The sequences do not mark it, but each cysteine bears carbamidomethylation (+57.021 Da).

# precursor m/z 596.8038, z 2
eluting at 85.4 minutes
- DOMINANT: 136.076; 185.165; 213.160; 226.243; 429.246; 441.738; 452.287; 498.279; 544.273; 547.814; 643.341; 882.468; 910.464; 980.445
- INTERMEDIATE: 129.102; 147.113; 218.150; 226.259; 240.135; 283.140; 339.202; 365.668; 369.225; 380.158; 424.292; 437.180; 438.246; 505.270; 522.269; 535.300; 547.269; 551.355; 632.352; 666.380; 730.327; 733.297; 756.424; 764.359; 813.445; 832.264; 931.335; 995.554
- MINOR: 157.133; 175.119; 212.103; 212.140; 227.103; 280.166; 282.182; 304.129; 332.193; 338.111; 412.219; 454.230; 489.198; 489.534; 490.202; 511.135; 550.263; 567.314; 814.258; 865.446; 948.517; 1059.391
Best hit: VLS[+79.9663]GLVDPNAK
Assignment confidence: 0.99
Modified residues: phosphorylation on S3
Calculated monoisotopic mass: 1191.5901 Da
Precursor mass error: +2.5 ppm
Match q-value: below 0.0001
Observed mass: 1191.593 Da
Peak identities: {"y4": 429.246, "parent-H3PO4²⁺": 547.814, "a2": 185.165, "y6": 643.341, "y10-H3PO4²⁺": 498.279, "y9-H3PO4": 882.468, "y9": 980.445, "y5": 544.273, "b2": 213.160, "b5-H3PO4": 452.287, "y9-H3PO4²⁺": 441.738, "y8": 813.445, "b7-H3PO4": 666.380, "b4-H3PO4": 339.202, "b6-H3PO4": 551.355, "a5": 522.269, "y7": 756.424, "b3": 380.158, "y10-H3PO4": 995.554, "y1": 147.113, "b7": 764.359, "b4": 437.180, "y10²⁺": 547.269, "y2": 218.150, "int PNA": 283.140, "y1-H2O": 129.102, "b3-H3PO4": 282.182, "y4-NH3": 412.219, "b5": 550.263, "y3": 332.193, "int LS[+79.9663]G": 338.111, "int PN": 212.103, "b10-H3PO4": 948.517}

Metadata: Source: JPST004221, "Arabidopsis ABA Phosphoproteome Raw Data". The sample was taken from Arabidopsis thaliana. Enzyme used for proteolysis: trypsin. Instrument used: Q Exactive. Fragmentation used: HCD.